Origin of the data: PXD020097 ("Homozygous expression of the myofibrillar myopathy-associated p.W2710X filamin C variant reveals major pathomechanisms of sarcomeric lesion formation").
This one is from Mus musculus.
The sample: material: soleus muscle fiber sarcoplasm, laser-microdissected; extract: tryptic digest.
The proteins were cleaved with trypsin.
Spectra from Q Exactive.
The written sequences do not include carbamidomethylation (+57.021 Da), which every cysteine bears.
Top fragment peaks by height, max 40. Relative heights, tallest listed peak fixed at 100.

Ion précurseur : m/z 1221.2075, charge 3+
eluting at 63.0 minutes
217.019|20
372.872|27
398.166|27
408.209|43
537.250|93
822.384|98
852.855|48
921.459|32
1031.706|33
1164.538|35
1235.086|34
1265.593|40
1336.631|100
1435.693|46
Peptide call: THTLTVM[Oxidation]TDEQEDEGVYTCVATNEVGEVESSSK 90%
PTMs: oxidation on M7
Elemental formula: C149H237N39O64S2
Calculated monoisotopic mass: 3660.5931 Da
Precursor error: +2.1 ppm
Intensity explained: 72%
Bonds covered: 8 of 32
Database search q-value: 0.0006
Protein match: Titin (Ttn, A2ASS6)
Location: 32376-32408
Observed mass: 3660.601 Da
Residues the ladder does not order: T1-C19, N23-E24, G26-V28, S30-K33
Explained peaks:
217.019|20 = ?
372.872|27 = ?
398.166|27 = ?
408.209|43 = y4
537.250|93 = y5
822.384|98 = y8
852.855|48 = ?
921.459|32 = y9
1031.706|33 = ?
1164.538|35 = y11
1235.086|34 = ?
1265.593|40 = y12
1336.631|100 = y13
1435.693|46 = y14